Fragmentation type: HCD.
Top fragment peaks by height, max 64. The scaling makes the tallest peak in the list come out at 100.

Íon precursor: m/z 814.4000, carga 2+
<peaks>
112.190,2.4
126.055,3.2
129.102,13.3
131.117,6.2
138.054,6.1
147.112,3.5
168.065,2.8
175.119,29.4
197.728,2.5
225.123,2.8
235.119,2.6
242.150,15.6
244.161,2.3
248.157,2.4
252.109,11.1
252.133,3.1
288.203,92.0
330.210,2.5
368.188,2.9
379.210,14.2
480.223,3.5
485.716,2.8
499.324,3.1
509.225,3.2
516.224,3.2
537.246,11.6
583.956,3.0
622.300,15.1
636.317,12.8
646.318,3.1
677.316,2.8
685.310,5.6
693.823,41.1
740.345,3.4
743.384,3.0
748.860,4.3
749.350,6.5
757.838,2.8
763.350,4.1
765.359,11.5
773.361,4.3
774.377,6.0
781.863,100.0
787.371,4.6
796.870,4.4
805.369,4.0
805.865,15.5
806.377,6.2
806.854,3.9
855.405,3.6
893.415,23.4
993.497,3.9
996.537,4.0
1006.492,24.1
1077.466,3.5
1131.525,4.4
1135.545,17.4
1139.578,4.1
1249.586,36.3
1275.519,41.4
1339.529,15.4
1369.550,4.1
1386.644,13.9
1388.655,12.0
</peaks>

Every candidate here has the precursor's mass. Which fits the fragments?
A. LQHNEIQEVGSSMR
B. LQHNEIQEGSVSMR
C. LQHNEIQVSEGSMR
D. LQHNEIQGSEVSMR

Choice A, LQHNEIQEVGSSMR.

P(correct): 99%
Peak annotations: 175.12 y1 | 480.22 y4 | 537.25 y5 | 636.32 y6 | 765.36 y7 | 893.42 y8 | 1006.49 y9 | 1135.55 y10 | 1249.59 y11 | 1386.64 y12 | 693.82 y12++ | 242.15 b2 | 379.21 b3 | 622.30 b5 | 685.31 y12-NH3++ | 225.12 b2-NH3 | 252.11 internal HN